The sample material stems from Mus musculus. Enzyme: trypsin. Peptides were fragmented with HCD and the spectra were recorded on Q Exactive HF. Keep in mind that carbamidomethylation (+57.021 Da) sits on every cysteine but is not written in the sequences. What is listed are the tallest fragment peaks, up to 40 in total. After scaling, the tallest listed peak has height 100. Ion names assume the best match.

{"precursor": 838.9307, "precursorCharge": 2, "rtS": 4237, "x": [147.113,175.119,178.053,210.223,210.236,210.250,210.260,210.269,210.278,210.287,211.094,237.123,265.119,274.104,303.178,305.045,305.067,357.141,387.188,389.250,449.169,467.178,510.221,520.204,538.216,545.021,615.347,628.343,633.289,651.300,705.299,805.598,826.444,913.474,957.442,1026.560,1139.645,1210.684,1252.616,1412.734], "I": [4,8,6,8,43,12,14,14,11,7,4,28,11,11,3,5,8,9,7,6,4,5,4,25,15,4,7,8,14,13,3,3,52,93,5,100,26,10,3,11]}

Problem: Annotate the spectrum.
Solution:
ion	m/z
y1 +R	175.119
y3 +TI	389.250
y5 +PE	615.347
y7 +PN	826.444
y8 +S	913.474
y9 +I	1026.560
y10 +I	1139.645
y11 +A	1210.684
y13 +SD	1412.734
b2 +TY	265.119
b4 +SD	467.178
b5 +A	538.216
b6 +I	651.300
b4-H2O	449.169
b5-H2O	520.204
b6-H2O	633.289
a2	237.123
a5	510.221
internal SDA	274.104
internal SDAI	387.188

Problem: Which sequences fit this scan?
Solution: TYSDAIISPNPETIR (firm)